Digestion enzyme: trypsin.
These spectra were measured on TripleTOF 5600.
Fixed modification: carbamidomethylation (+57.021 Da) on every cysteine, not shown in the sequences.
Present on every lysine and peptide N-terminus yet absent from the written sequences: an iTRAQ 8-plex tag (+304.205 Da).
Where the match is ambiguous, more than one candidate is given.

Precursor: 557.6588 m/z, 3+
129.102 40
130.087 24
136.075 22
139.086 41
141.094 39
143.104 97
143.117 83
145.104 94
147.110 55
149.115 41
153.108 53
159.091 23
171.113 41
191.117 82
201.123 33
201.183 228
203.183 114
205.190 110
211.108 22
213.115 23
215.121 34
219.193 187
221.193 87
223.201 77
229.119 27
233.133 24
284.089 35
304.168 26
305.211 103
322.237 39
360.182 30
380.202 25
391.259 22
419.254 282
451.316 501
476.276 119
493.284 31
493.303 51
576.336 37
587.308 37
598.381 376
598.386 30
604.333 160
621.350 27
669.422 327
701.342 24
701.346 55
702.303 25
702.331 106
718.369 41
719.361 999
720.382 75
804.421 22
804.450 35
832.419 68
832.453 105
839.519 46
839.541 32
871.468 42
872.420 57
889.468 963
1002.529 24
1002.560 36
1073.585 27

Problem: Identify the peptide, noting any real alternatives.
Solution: NGQDLGIAFK
Conf.: 0.99
Could also be: n/a

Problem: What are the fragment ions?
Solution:
b4	719.36
b6	889.47
y1	451.32
y3	669.42
b1	419.25
b3	604.33
b2	476.28
b4-NH3	702.33
b5	832.45
cleaved tag	305.21
int. LG-CO	143.12
b4-H2O	701.35
y5	839.52
b6-H2O	871.47
int. LG	171.11
a3	576.34
b3-NH3	587.31
b7	1002.56
a5	804.45
int. DL-CO	201.12
y2	598.39
int. DL	229.12
b8	1073.59
a1	391.26

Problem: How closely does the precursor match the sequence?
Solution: Referenced to the computed m/z of 557.6610, the error is -4.0 ppm.

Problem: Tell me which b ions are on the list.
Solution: b1, b2, b3, b4, b5, b6, b7 and b8.